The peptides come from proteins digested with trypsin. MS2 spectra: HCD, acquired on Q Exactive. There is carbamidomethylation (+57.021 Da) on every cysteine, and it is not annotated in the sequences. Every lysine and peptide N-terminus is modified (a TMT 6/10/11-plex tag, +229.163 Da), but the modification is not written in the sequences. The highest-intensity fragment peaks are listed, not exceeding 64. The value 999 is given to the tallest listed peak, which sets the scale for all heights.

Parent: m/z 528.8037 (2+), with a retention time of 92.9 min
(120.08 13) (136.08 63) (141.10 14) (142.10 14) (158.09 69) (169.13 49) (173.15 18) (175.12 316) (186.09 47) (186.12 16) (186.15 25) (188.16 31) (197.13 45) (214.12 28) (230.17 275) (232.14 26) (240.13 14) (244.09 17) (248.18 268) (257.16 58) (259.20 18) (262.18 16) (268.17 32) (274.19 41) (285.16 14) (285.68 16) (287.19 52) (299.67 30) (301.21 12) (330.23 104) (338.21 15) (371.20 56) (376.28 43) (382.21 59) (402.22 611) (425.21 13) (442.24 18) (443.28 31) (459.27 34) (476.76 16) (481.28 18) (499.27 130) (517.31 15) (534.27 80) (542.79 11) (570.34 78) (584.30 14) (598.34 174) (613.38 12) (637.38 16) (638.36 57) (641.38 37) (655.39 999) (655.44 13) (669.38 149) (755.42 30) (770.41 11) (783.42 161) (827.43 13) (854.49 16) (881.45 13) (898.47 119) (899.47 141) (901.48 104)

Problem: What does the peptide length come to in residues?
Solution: 8 residues.

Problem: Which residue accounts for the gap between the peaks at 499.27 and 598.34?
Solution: Between the peaks lies a gap of 99.07, matching valine (V), for which the residue mass is 99.07.

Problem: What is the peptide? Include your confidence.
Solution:
#1 GDPVANVR - very strong

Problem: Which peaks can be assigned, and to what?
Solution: y1-NH3 at 158.09 | int PV-CO at 169.13 | y1 at 175.12 | int AN at 186.09 | int NV-CO at 186.12 | int PV at 197.13 | int NV at 214.12 | tag ion at 230.17 | y2-NH3 at 257.16 | a1 at 259.20 | int PVA at 268.17 | y2 at 274.19 | int VAN at 285.16 | b1 at 287.19 | y3-NH3 at 371.20 | int PVAN at 382.21 | b2 at 402.22 | y4-NH3 at 442.24 | y4 at 459.27 | int PVANV at 481.28 | b3 at 499.27 | a4 at 570.34 | b4 at 598.34 | y6-NH3 at 638.36 | a5 at 641.38 | y6 at 655.39 | b5 at 669.38 | a6 at 755.42 | y7 at 770.41 | b6 at 783.42

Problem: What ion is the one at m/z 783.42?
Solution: The peak at m/z 783.42 is the ion b6, which here means the first 6 residues (GDPVAN), charge 1+.

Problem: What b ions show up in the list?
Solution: b1, b2, b3, b4, b5 and b6.

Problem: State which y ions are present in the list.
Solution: y1, y2, y4, y6 and y7.

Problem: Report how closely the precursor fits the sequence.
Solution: The theoretical m/z is 528.8036, which gives an error of +0.2 ppm.